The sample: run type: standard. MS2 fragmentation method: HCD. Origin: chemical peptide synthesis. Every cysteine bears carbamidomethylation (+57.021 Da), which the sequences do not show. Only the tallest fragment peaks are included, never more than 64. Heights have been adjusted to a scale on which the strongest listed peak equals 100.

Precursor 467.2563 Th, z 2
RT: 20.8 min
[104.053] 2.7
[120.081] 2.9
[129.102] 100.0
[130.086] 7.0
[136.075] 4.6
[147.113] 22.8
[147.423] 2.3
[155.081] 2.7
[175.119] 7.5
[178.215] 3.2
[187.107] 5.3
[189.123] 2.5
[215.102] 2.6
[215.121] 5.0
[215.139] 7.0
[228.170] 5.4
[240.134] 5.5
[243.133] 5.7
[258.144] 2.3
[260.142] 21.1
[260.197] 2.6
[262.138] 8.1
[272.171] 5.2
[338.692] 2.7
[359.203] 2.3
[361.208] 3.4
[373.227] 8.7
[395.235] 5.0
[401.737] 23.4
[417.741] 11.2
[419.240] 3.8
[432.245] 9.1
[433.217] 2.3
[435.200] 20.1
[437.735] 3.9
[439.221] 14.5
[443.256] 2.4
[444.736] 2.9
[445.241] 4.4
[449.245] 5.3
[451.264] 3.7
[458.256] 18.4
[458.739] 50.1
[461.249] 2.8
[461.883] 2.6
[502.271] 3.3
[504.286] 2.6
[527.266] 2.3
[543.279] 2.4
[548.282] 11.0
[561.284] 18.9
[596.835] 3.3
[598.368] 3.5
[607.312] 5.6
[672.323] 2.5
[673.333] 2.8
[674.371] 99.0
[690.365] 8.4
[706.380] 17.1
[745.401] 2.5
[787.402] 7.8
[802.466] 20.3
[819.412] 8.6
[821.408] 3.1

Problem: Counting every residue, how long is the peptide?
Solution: Number of residues: 8.

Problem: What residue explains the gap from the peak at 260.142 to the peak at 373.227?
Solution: Gap 113.085: leucine or isoleucine (L/I), residue mass 113.084.

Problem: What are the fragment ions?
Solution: 147.113 (y1+), 262.138 (y2+), 361.208 (y3+), 432.245 (y4+), 561.284 (y5+), 674.371 (y6+), 802.466 (y7+), 401.737 (y7++), 260.142 (b2+), 373.227 (b3+), 502.271 (b4+), 787.402 (b7+), 129.102 (y1-H2O+), 130.086 (y1-NH3+), 543.279 (y5-H2O+), 458.256 (precursor-H2O++), 458.739 (precursor-NH3++), 187.107 (VD-CO internal), 215.102 (VD internal), 215.139 (LE-CO internal), 243.133 (LE internal), 104.053 (immonium M)

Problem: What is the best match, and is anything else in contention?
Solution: MKLEAVDK, 0.99

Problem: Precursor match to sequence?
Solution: Theoretical m/z = 467.2573, thus error = -2.2 ppm.

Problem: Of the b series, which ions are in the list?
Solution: b2, b3, b4 and b7.

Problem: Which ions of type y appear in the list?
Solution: y1, y2, y3, y4, y5, y6 and y7.

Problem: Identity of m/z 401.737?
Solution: m/z 401.737 is assigned as y7++, that is, the last 7 residues (KLEAVDK), charge 2+.